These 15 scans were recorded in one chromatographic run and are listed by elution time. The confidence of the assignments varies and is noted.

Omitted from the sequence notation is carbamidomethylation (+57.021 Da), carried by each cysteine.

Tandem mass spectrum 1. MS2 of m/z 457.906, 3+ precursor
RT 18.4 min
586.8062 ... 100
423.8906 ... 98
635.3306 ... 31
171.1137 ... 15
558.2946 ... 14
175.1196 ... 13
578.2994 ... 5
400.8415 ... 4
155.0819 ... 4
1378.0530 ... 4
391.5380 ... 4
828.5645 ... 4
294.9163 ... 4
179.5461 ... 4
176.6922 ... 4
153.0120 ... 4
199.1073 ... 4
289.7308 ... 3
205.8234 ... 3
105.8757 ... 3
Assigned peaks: 175.1196 = y1 | 558.2946 = y9++ | 586.8062 = y10++ | 391.5380 = y10+++ | 635.3306 = y11++ | 423.8906 = y11+++ | 199.1073 = b2 | 578.2994 = y10-NH3++ | 171.1137 = a2 | 155.0819 = int PG
Best match: TPGSDKERPVER picked at isotope +1
Probability: 0.90

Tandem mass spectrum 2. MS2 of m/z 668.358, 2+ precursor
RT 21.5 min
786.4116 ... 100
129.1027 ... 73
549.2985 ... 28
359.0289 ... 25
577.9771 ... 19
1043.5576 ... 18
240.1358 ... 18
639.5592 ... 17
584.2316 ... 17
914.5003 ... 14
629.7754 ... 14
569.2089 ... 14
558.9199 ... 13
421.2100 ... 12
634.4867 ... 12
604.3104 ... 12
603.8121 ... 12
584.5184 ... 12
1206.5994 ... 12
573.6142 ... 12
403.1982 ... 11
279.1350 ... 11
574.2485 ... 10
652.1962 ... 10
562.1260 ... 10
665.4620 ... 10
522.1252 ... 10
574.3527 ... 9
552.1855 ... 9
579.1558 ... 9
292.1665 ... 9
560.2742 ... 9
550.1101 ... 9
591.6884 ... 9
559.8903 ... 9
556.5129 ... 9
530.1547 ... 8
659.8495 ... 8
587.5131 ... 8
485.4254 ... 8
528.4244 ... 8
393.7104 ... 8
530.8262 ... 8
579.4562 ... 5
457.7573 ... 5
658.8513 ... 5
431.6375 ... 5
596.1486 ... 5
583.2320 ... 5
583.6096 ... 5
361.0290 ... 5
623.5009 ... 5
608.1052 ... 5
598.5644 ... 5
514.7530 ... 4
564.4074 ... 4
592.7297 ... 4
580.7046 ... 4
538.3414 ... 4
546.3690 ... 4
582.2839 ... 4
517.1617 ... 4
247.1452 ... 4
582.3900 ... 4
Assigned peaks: 786.4116 = y7 | 393.7104 = y7++ | 914.5003 = y8 | 457.7573 = y8++ | 1043.5576 = y9 | 603.8121 = y10++ | 292.1665 = b2 | 421.2100 = b3 | 549.2985 = b4 | 403.1982 = b3-H2O | 658.8513 = parent-H2O++ | 604.3104 = y10++ isotope
Best match: KYEKPQELSGR picked at isotope +1
Probability: 0.70

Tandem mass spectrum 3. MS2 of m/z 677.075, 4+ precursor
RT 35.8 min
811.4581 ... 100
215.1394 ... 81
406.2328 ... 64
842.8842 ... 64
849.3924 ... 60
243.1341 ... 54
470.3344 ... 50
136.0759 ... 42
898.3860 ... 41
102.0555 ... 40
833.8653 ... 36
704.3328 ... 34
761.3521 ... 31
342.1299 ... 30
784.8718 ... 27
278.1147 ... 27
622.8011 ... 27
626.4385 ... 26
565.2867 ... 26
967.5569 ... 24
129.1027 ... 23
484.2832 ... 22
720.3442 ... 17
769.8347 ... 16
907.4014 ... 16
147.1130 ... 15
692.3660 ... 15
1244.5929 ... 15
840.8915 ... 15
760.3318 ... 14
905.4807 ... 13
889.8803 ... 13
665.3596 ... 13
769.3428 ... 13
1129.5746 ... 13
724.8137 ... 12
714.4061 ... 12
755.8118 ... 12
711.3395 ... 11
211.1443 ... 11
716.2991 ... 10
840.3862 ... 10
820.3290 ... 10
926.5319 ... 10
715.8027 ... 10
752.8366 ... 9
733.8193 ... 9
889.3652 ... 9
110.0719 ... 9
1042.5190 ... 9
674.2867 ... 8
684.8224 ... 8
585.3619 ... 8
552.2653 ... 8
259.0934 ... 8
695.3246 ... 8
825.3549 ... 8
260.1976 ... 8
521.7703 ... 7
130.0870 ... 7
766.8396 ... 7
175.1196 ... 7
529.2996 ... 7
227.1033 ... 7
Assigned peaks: 147.1130 = y1 | 260.1976 = y2 | 470.3344 = y4 | 585.3619 = y5 | 714.4061 = y6 | 811.4581 = y7 | 406.2328 = y7++ | 733.8193 = b13++ | 769.3428 = b14++ | 833.8653 = b15++ | 898.3860 = b16++ | 129.1027 = y1-H2O | 130.0870 = y1-NH3 | 674.2867 = b12-H2O++ | 724.8137 = b13-H2O++ | 720.3442 = b14-H3PO4++ | 760.3318 = b14-H2O++ | 784.8718 = b15-H3PO4++ | 849.3924 = b16-H3PO4++ | 342.1299 = int PED | 552.2653 = int PEDPL | 102.0555 = imm(E) | 110.0719 = imm(H)
Best match: RKVS(ph)GDSSHTETTAEEVPEDPLLK
Probability: 0.35
Lower-ranked matches: RKVSGDSS(ph)HTETTAEEVPEDPLLK - 0.25; RKVSGDS(ph)SHTETTAEEVPEDPLLK - 0.25
Positional isomers that this scan does not fully resolve.

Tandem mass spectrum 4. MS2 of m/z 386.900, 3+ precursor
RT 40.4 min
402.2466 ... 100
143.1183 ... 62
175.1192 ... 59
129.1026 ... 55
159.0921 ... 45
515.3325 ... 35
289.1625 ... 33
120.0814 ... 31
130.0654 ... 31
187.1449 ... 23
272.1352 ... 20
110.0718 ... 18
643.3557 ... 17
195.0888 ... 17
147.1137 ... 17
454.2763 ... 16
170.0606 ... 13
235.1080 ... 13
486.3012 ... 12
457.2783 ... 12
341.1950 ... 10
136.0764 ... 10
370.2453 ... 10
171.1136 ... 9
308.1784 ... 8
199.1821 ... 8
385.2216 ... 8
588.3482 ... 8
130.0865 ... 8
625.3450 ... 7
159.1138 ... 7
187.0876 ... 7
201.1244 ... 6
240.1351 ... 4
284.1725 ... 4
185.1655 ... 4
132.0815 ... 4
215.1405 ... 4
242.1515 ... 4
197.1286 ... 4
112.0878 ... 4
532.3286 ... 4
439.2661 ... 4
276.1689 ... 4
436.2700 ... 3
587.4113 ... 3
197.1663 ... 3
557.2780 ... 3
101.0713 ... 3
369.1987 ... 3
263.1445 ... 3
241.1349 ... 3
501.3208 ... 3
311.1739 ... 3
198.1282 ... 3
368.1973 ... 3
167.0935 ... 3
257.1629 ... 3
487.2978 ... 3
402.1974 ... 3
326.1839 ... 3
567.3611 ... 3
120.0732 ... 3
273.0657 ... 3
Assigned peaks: 175.1192 = y1 | 289.1625 = y2 | 402.2466 = y3 | 515.3325 = y4 | 257.1629 = b2 | 370.2453 = b3 | 457.2783 = b4 | 643.3557 = b5 | 272.1352 = y2-NH3 | 385.2216 = y3-NH3 | 240.1351 = b2-NH3 | 439.2661 = b4-H2O | 625.3450 = b5-H2O | 201.1244 = int LS | 242.1515 = int QL | 101.0713 = imm(Q) | 112.0878 = imm(R-NH3) | 159.0921 = imm(W)
Best match: KQLSWLINR picked at isotope +1
Probability: 0.99

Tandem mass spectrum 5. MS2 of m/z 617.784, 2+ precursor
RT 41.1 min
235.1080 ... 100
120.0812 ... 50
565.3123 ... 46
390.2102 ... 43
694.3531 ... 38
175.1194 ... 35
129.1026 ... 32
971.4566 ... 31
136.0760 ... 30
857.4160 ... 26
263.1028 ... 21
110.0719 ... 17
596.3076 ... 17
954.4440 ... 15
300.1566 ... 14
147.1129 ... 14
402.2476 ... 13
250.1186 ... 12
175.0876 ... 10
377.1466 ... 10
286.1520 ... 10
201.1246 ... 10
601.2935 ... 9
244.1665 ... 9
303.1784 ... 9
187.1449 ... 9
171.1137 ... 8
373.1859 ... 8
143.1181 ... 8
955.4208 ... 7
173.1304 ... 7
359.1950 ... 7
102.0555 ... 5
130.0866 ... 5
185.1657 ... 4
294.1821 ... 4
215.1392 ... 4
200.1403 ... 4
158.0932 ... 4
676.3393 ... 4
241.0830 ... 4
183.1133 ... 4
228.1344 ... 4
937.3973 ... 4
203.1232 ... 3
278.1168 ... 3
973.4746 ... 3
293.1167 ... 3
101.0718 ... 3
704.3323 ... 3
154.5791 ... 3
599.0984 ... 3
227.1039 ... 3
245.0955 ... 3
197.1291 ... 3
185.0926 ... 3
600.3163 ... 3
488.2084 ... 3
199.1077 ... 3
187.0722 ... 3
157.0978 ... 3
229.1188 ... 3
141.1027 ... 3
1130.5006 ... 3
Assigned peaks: 175.1194 = y1 | 303.1784 = y2 | 402.2476 = y3 | 565.3123 = y4 | 694.3531 = y5 | 857.4160 = y6 | 971.4566 = y7 | 263.1028 = b2 | 377.1466 = b3 | 158.0932 = y1-NH3 | 286.1520 = y2-NH3 | 676.3393 = y5-H2O | 954.4440 = y7-NH3 | 245.0955 = b2-H2O | 235.1080 = a2 | 200.1403 = int VQ-CO | 228.1344 = int VQ | 250.1186 = int NY-CO | 278.1168 = int NY | 101.0718 = imm(Q) | 102.0555 = imm(E) | 120.0812 = imm(F) | 136.0760 = imm(Y)
Best match: DFNYEYVQR picked at isotope +1
Probability: 0.99

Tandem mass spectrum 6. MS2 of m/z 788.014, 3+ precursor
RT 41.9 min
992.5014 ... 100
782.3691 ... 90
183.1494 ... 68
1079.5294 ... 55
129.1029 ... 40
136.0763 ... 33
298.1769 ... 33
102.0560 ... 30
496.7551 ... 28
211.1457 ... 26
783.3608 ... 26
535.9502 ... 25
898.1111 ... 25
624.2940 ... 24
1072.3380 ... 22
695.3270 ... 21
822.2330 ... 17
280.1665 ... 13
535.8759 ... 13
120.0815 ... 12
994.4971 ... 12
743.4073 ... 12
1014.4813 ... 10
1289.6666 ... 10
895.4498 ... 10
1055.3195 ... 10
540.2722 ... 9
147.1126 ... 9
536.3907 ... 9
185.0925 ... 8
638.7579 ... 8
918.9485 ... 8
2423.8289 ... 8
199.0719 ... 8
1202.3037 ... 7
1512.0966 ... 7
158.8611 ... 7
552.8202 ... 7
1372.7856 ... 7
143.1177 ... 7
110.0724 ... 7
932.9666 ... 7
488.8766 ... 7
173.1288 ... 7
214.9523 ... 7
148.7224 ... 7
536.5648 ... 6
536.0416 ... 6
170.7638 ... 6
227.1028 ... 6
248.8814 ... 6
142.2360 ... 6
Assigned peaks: 624.2940 = y6 | 695.3270 = y7 | 782.3691 = y8 | 895.4498 = y9 | 992.5014 = y10 | 496.7551 = y10++ | 1079.5294 = y11 | 540.2722 = y11++ | 1289.6666 = y13 | 1072.3380 = b9 | 1055.3195 = b9-NH3 | 183.1494 = int PL-CO | 185.0925 = int SP | 211.1457 = int PL | 227.1028 = int EP | 280.1665 = int PLS-H2O | 298.1769 = int PLS | 102.0560 = imm(E) | 136.0763 = imm(Y)
Best match: CSDNSSYEEPLSPISASSSTSR picked at isotope +1
Probability: 0.90

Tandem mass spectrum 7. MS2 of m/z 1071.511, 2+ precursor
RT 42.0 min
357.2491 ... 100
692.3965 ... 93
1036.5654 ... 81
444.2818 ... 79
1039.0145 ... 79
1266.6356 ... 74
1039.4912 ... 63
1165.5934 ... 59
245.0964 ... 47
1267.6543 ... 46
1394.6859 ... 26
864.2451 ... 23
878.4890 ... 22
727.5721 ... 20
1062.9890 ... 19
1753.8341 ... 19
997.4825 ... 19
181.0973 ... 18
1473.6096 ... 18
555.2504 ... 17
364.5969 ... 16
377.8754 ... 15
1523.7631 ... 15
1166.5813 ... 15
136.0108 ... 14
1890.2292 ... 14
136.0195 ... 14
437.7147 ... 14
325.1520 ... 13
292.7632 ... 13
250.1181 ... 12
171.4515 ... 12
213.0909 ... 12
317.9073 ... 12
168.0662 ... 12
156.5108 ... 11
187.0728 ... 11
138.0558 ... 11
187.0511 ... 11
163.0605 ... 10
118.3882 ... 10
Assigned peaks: 357.2491 = y3 | 444.2818 = y4 | 692.3965 = y6 | 878.4890 = y8 | 1036.5654 = y10 | 1165.5934 = y11 | 1266.6356 = y12 | 997.4825 = y19++ | 245.0964 = b2 | 181.0973 = b2-CH4SO | 325.1520 = b4-CH4SO | 187.0728 = int EG
Best match: M(ox)PSGTEQQTEGTSVTFSPLK picked at isotope +1
Probability: 0.85

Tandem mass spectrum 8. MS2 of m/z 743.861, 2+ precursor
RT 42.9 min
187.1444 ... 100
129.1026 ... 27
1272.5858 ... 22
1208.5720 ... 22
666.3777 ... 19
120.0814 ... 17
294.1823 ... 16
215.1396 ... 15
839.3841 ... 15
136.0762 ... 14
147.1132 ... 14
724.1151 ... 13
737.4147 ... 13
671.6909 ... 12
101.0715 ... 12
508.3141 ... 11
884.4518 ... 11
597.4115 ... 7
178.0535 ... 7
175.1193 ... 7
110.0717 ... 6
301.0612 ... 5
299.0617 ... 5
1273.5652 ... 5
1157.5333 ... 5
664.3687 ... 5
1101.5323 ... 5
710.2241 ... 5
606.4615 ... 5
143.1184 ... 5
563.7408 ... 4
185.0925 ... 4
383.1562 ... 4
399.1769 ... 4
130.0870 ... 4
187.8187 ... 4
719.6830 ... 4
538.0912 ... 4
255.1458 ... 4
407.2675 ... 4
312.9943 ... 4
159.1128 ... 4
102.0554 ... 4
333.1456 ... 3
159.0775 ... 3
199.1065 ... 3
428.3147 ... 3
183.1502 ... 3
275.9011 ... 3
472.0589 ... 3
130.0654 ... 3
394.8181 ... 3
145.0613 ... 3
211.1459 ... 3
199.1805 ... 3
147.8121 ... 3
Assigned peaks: 147.1132 = y1 | 294.1823 = y2 | 407.2675 = y3 | 508.3141 = y4 | 666.3777 = y6 | 737.4147 = y7 | 884.4518 = y8 | 1157.5333 = y11 | 1272.5858 = y12 | 215.1396 = b2 | 129.1026 = y1-H2O | 130.0870 = y1-NH3 | 187.1444 = a2 | 145.0613 = int GS | 159.0775 = int AS | 102.0554 = imm(E) | 120.0814 = imm(F)
Best match: TLN(deam)GSEM(ox)ASATLFK
Probability: 0.90

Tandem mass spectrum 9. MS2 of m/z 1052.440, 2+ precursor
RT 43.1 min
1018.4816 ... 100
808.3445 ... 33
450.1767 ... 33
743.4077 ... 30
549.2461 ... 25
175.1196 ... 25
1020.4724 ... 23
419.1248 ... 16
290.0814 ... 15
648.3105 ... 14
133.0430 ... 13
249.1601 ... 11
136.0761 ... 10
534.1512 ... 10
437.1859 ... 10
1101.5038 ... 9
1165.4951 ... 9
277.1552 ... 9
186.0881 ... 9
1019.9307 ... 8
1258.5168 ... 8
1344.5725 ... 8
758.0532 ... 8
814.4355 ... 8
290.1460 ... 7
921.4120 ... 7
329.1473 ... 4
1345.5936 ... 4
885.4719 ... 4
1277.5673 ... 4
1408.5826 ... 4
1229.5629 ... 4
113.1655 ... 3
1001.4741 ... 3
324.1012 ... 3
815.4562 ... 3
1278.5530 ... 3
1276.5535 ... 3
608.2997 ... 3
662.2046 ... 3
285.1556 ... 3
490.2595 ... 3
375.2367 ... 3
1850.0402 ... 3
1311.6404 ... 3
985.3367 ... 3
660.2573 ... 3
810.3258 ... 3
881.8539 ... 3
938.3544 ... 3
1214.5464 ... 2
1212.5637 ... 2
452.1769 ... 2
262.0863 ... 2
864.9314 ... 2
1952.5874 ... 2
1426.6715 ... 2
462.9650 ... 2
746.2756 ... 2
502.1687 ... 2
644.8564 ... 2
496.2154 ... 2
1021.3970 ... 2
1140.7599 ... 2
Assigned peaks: 175.1196 = y1 | 290.1460 = y2 | 450.1767 = y3 | 549.2461 = y4 | 648.3105 = y5 | 808.3445 = y6 | 1018.4816 = y8 | 277.1552 = b2 | 437.1859 = b3 | 938.3544 = b7 | 1276.5535 = y10-NH3 | 1021.3970 = b8-CH4SO | 249.1601 = a2 | 1019.9307 = parent-CH4SO++ | 262.0863 = int CE-CO | 290.0814 = int CE | 324.1012 = int YC | 419.1248 = int CEE | 534.1512 = int CEED | 133.0430 = imm(C(cam)) | 136.0761 = imm(Y) | 1277.5673 = y10-NH3 isotope
Best match: LYCEEDQM(ox)PICVVCDR picked at isotope +1
Probability: 0.99

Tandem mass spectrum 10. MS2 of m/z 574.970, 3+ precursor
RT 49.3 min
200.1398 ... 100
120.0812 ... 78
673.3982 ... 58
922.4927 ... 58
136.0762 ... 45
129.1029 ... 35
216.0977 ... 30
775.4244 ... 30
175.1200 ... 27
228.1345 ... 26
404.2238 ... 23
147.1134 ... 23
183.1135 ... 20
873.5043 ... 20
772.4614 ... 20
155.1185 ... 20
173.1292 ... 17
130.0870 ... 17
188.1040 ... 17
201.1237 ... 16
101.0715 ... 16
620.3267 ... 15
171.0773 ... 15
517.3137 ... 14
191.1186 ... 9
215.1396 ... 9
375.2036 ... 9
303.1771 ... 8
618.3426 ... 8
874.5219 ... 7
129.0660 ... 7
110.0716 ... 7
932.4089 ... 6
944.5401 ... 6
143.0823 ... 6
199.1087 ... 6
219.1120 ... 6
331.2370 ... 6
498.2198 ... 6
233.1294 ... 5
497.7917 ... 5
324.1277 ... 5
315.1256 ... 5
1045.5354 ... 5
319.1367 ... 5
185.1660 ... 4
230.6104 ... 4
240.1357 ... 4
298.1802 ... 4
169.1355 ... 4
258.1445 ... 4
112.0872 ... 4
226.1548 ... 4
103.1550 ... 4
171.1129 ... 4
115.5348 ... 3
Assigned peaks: 175.1200 = y1 | 303.1771 = y3 | 404.2238 = y4 | 517.3137 = y5 | 673.3982 = y7 | 772.4614 = y8 | 873.5043 = y9 | 944.5401 = y10 | 216.0977 = b2 | 932.4089 = b9-H2O | 188.1040 = a2 | 112.0872 = imm(R-NH3)
Best match: NTTSTCIATVVGLTGAR picked at isotope +1
Probability: 0.99

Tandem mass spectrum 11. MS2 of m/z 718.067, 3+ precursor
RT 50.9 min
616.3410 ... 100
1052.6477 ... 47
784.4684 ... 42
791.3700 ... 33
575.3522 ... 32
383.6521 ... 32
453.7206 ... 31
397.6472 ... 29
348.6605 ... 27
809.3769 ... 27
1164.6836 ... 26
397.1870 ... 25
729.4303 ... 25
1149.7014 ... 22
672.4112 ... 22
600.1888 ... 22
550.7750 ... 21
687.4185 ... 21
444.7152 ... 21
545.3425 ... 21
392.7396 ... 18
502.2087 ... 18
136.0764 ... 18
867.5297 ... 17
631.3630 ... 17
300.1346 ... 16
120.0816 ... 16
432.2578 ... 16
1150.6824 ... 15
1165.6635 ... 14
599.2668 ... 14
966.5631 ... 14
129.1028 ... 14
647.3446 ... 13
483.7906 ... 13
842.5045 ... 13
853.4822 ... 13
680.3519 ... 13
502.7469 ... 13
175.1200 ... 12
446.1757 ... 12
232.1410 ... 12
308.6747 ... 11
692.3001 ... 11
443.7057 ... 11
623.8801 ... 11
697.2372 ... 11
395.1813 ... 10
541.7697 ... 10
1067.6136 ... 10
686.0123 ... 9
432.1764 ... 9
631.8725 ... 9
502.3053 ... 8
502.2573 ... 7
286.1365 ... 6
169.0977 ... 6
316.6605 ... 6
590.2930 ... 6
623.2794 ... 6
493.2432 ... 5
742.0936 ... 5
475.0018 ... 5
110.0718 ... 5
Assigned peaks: 175.1200 = y1 | 616.3410 = y6 | 308.6747 = y6++ | 729.4303 = y7 | 842.5045 = y8 | 1052.6477 = y10 | 1149.7014 = y11 | 575.3522 = y11++ | 623.8801 = y12++ | 672.4112 = y13++ | 623.2794 = b6 | 809.3769 = b8 | 453.7206 = b9++ | 550.7750 = b11++ | 502.2573 = y5-NH3 | 966.5631 = y19-H2O++ | 692.3001 = b7-H2O | 791.3700 = b8-H2O | 444.7152 = b9-H2O++ | 493.2432 = b10-H2O++ | 541.7697 = b11-H2O++ | 590.2930 = b12-H2O++ | 169.0977 = int PA | 502.3053 = int PPPPL | 110.0718 = imm(H)
Best match: SDPSHVSVPPPPLLLPAATTR
Probability: 0.90

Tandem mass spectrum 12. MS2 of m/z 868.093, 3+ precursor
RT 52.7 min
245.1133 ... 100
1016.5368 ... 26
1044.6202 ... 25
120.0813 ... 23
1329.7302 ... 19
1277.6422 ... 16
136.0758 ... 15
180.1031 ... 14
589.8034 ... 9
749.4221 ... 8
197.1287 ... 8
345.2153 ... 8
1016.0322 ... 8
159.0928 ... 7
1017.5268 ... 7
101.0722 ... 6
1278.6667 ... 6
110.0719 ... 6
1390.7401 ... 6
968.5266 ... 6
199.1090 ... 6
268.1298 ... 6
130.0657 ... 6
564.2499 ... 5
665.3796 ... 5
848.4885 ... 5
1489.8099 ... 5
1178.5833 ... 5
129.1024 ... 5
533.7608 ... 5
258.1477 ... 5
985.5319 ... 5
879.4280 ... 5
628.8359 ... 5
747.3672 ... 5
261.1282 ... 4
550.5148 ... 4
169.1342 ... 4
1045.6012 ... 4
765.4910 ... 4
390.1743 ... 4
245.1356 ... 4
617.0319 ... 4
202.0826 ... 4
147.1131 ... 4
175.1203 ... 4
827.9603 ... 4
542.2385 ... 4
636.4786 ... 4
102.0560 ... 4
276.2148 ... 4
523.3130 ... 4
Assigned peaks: 147.1131 = y1 | 345.2153 = y3 | 749.4221 = y6 | 848.4885 = y7 | 1044.6202 = y9 | 1329.7302 = y12 | 665.3796 = y12++ | 261.1282 = b2 | 390.1743 = b3 | 129.1024 = y1-H2O | 197.1287 = b2-CH4SO | 101.0722 = imm(Q) | 102.0560 = imm(E) | 120.0813 = imm(F) | 136.0758 = imm(Y)
Best match: LM(ox)ETSMGFSSNAPTSPVVYQLPTK picked at isotope +1
Probability: 0.80
Lower-ranked matches: LMETSM(ox)GFSSNAPTSPVVYQLPTK picked at isotope +1 - 0.05
Positional isomers that this scan does not fully resolve.

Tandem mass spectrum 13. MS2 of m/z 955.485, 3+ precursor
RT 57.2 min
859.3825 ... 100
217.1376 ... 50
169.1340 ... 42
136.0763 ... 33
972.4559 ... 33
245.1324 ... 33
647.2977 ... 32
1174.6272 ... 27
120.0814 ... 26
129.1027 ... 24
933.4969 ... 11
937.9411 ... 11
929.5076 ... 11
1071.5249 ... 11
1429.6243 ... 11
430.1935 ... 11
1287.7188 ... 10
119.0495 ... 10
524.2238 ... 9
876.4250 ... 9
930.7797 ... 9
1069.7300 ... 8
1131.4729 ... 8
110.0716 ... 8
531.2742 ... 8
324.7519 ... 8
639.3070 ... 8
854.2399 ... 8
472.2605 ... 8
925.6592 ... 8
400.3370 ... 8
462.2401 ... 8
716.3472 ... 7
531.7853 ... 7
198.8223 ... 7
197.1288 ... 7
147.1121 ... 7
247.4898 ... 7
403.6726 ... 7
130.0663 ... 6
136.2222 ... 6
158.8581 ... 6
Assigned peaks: 147.1121 = y1 | 647.2977 = y5 | 859.3825 = y7 | 430.1935 = y7++ | 972.4559 = y8 | 1071.5249 = y9 | 1429.6243 = y12 | 245.1324 = b2 | 472.2605 = b4 | 933.4969 = b8 | 531.2742 = b9++ | 1174.6272 = b10 | 1287.7188 = b11 | 129.1027 = y1-H2O | 217.1376 = a2 | 110.0716 = imm(H) | 120.0814 = imm(F)
Best match: LMLNPQHVQLLFDNEVLPDHMTMK picked at isotope +1
Probability: 0.98

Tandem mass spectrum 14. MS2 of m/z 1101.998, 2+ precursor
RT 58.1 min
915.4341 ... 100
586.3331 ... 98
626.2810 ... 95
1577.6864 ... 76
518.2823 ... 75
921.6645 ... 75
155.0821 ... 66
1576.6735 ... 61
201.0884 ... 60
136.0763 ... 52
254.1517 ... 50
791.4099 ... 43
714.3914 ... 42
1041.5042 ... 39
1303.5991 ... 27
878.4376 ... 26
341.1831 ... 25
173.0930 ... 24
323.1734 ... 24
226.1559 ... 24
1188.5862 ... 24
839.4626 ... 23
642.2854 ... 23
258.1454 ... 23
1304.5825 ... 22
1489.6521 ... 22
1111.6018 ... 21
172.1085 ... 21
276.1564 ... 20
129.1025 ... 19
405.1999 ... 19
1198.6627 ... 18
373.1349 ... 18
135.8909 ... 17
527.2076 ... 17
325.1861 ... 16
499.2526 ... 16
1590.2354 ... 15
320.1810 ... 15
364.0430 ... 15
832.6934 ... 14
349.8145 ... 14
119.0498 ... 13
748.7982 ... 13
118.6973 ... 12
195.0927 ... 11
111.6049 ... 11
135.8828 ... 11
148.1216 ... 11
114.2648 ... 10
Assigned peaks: 276.1564 = y2 | 405.1999 = y3 | 518.2823 = y4 | 791.4099 = y7 | 878.4376 = y8 | 1041.5042 = y9 | 1188.5862 = y10 | 1303.5991 = y11 | 915.4341 = y16++ | 201.0884 = b2 | 373.1349 = b4 | 527.2076 = b6 | 626.2810 = b7 | 129.1025 = y1-H2O | 258.1454 = y2-H2O | 173.0930 = a2 | 155.0821 = int PG | 254.1517 = int PGV | 341.1831 = int PGVS | 642.2854 = int PGVSWD | 136.0763 = imm(Y)
Best match: AEGDPGVSWDFYSSSVLEEK picked at isotope +1
Probability: 0.99

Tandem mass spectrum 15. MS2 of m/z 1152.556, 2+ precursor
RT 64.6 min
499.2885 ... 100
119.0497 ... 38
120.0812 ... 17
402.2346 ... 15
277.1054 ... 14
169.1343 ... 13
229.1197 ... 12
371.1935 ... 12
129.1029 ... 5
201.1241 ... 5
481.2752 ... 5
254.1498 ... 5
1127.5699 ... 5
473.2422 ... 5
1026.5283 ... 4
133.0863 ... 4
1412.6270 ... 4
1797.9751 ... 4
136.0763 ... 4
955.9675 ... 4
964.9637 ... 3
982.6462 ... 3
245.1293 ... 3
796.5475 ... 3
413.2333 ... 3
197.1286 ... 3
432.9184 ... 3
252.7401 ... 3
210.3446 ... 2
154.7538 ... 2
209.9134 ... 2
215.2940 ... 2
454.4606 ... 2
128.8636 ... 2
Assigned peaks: 402.2346 = y4 | 499.2885 = y5 | 1026.5283 = y10 | 1127.5699 = y11 | 229.1197 = b2 | 473.2422 = b4 | 129.1029 = y1-H2O | 481.2752 = y5-H2O | 201.1241 = a2 | 169.1343 = int PV-CO | 197.1286 = int PV | 245.1293 = int FP | 254.1498 = int PVG | 120.0812 = imm(F)
Best match: DIFPVGWCSLTGDNLQPPGTK picked at isotope +2
Probability: 0.90

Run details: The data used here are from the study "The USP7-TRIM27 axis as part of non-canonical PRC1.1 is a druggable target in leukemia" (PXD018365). The sample material stems from Homo sapiens. Sample details: strain: K562; genotype: expressing GFP-RING1B; treatment: vehicle (DMSO); extract: GFP-Trap pull-down. Enzymatic digestion was performed using trypsin. MS instrument: Q Exactive | fragmentation: HCD.